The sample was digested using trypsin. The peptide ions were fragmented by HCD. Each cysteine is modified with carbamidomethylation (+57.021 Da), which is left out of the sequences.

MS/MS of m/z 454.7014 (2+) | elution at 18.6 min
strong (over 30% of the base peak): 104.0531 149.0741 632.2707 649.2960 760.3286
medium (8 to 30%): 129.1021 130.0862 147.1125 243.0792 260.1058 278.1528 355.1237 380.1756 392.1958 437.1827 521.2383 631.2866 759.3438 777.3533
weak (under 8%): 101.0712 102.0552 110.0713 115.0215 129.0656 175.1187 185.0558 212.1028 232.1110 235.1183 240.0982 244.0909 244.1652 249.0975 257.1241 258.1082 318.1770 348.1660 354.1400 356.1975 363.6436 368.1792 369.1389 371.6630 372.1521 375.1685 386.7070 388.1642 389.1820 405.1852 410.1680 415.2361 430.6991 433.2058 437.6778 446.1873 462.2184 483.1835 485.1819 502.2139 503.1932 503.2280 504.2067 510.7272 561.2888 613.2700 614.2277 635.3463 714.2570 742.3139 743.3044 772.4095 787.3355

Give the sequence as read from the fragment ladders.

The neutral mass is 907.388 Da for the 2+ precursor at m/z 454.7014.

The y series goes from the C-terminus, and its starting value is water plus a proton (19.018):
y1 147.1125: +128.0947 = K
y2 278.1528: +131.0403 = M
y3 392.1958: +114.0430 = N
y4 521.2383: +129.0425 = E
y5 649.2960: +128.0577 = Q
y6 777.3533: +128.0573 = Q
Intact peptide (MH+) less the final y ion: 131.04 = M

b series (read from the N-terminus; start 1.007, a proton):
b2 260.1058: +259.0985 = a gap that may be C(+57.02) + V, or M + Q (this step gives no order)
b3 388.1642: +128.0584 = Q

So the match is MQQENMK, and its mass works out to 907.389 Da.

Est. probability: 0.99
Explained peaks: 101.07 = imm Q; 102.06 = imm E; 104.05 = imm M; 129.10 = y1-H2O; 130.09 = y1-NH3; 147.11 = y1; 232.11 = a2; 240.10 = internal QE-H2O; 243.08 = b2-NH3; 244.09 = internal EN; 257.12 = internal QQ; 258.11 = internal QE; 260.11 = b2; 278.15 = y2; 354.14 = internal QEN-H2O; 372.15 = internal QEN; 375.17 = y3-NH3; 380.18 = y6-H2O²⁺; 388.16 = b3; 389.18 = y6²⁺; 392.20 = y3; 446.19 = precursor-NH3²⁺; 503.19 = internal QENM; 503.23 = y4-H2O; 504.21 = y4-NH3; 521.24 = y4; 614.23 = b5-NH3; 631.29 = y5-H2O; 632.27 = y5-NH3; 649.30 = y5; 759.34 = y6-H2O; 760.33 = y6-NH3; 777.35 = y6